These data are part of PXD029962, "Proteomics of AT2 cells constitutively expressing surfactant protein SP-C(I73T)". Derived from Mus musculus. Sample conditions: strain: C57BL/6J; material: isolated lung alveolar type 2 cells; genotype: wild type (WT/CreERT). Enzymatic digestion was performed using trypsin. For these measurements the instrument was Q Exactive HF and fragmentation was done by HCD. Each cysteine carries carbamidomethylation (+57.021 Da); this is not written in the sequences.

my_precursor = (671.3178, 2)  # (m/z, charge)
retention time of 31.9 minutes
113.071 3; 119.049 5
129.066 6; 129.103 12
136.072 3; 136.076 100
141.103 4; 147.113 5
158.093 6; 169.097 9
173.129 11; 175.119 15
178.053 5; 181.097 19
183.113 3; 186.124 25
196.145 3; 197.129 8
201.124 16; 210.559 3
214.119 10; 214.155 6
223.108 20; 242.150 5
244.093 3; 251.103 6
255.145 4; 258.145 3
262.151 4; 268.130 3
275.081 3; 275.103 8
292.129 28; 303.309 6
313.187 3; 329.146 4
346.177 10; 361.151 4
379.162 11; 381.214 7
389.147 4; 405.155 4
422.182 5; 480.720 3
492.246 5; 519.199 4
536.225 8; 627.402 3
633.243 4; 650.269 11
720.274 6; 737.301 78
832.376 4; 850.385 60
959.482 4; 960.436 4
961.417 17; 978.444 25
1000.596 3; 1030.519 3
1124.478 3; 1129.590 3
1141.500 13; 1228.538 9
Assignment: ISYQISNNCSR - 0.99
Elemental formula: C54H88N18O20S | Monoisotopic mass: 1340.6143 Da | Explained intensity: 74% | Cleavages seen: 10 of 10 | Protein match: Protein Abitram (Abitram, Q80ZQ9) | Position in protein: 78-88 | Precursor neutral mass: 1340.621 Da
Fragment annotation:
Imm-Y: 136.08
y6+: 737.30
y7+: 850.39
internal YQ: 292.13
y8+: 978.44
internal SY-CO: 223.11
y8-NH3+: 961.42
b2+: 201.12
y1+: 175.12
y9+: 1141.50
y5+: 650.27
a2+: 173.13
internal SYQ: 379.16
b3-H2O+: 346.18
y10+: 1228.54
y4+: 536.23
internal QI-CO: 214.16
y6-NH3+: 720.27
y1-NH3+: 158.09
internal SY: 251.10
internal QI: 242.15
y3+: 422.18
b4+: 492.25
internal SYQ-H2O: 361.15
y7-H2O+: 832.38
y5-NH3+: 633.24
y4-NH3+: 519.20
y2+: 262.15
y3-NH3+: 405.16
y8-H2O+: 960.44
internal NC: 275.08
b2-H2O+: 183.11
y8-H2O++: 480.72
y9-NH3+: 1124.48